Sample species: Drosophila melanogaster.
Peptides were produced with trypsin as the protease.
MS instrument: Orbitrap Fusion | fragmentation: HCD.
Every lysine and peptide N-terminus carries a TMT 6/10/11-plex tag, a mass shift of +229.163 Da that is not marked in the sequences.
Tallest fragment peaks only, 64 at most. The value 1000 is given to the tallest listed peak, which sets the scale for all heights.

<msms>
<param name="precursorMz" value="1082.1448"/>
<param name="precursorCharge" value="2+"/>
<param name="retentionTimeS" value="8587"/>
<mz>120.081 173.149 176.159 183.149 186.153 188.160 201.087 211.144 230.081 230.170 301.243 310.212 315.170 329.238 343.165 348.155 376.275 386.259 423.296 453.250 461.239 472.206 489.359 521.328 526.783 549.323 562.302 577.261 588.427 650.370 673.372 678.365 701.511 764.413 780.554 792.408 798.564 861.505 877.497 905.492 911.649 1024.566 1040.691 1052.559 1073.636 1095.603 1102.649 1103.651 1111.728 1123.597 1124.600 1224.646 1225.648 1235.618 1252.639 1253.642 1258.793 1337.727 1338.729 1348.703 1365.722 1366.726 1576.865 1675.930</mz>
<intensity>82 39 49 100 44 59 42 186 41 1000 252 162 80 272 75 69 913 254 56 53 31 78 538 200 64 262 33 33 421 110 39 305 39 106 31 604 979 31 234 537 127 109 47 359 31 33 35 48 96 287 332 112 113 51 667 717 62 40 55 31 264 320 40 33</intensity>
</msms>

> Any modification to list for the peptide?
No, there is none to report.

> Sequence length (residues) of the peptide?
A total of 15 residues.

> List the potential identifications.
VGYENLFAEIPIVIK
Est. probability: 0.99
Other possibilities: none

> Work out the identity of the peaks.
| m/z | ion |
|---|---|
| 120.081 | imm(F) |
| 183.149 | IP-CO internal |
| 201.087 | AE internal |
| 211.144 | IP internal |
| 230.170 | whole tag |
| 301.243 | a1 |
| 310.212 | PIV internal |
| 329.238 | b1 |
| 348.155 | FAE internal |
| 376.275 | y1 |
| 386.259 | b2 |
| 423.296 | IPIV internal |
| 461.239 | LFAE internal |
| 489.359 | y2 |
| 521.328 | a3 |
| 549.323 | b3 |
| 588.427 | y3 |
| 650.370 | a4 |
| 678.365 | b4 |
| 701.511 | y4 |
| 764.413 | a5 |
| 792.408 | b5 |
| 798.564 | y5 |
| 877.497 | a6 |
| 905.492 | b6 |
| 911.649 | y6 |
| 1024.566 | a7 |
| 1040.691 | y7 |
| 1052.559 | b7 |
| 1073.636 | parent-NH3^2 |
| 1095.603 | a8 |
| 1111.728 | y8 |
| 1123.597 | b8 |
| 1124.600 | b8 M+1 |
| 1224.646 | a9 |
| 1225.648 | a9 M+1 |
| 1235.618 | b9-NH3 |
| 1252.639 | b9 |
| 1253.642 | b9 M+1 |
| 1258.793 | y9 |
| 1337.727 | a10 |
| 1338.729 | a10 M+1 |
| 1348.703 | b10-NH3 |
| 1365.722 | b10 |
| 1366.726 | b10 M+1 |

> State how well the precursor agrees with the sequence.
The m/z should be 1082.1451 in theory, so the error is -0.3 ppm.

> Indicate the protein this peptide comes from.
Eukaryotic translation initiation factor 3 subunit H (eIF3h, Q9U9Q4), residues 173 to 187.

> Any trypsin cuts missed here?
It has none.